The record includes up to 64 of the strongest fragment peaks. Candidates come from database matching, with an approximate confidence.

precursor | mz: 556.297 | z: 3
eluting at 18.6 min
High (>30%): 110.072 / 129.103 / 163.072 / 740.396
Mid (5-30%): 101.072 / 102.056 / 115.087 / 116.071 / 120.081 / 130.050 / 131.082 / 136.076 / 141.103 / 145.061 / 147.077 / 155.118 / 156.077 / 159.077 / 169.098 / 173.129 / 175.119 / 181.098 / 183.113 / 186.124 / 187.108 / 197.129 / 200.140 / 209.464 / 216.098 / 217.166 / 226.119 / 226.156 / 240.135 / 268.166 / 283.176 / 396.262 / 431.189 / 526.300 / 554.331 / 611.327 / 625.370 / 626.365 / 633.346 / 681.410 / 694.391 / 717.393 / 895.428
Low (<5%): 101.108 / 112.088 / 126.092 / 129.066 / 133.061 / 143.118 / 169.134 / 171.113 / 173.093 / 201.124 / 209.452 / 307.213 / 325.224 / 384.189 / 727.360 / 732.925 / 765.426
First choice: KPVASAADPGKTAAPAASG - confident, 99%
Modifications: none; Molecular formula: C71H119N21O25; Monoisotopic mass: 1665.8686 Da; Intensity explained: 28%; Bonds covered: 9 of 18; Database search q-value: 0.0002; Measured neutral mass: 1665.869 Da; Order taken from the database: K1-P2, S5-A6, P9-A14, P15-A16, S18-G19
Peak annotations:
ion	m/z
y2	163.07
b8	740.40
internal PGKTAA	526.30
b14++	633.35
internal AAP	240.14
y3-H2O	216.10
y2-H2O	145.06
b16++	717.39
b6	554.33
b7	625.37
internal PVA	268.17
b4	396.26
b2	226.16
internal PGK	283.18
a1	101.11
b3	325.22
y5-H2O	384.19
b3-H2O	307.21

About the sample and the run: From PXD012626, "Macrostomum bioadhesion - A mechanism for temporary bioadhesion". Material from Macrostomum lignano was analysed. Recorded for this sample: strain: DV1; material: tail tissue; extract: deglycosylated. The proteins were cleaved with Lys-N. Fragmentation by HCD; spectra measured on Q Exactive.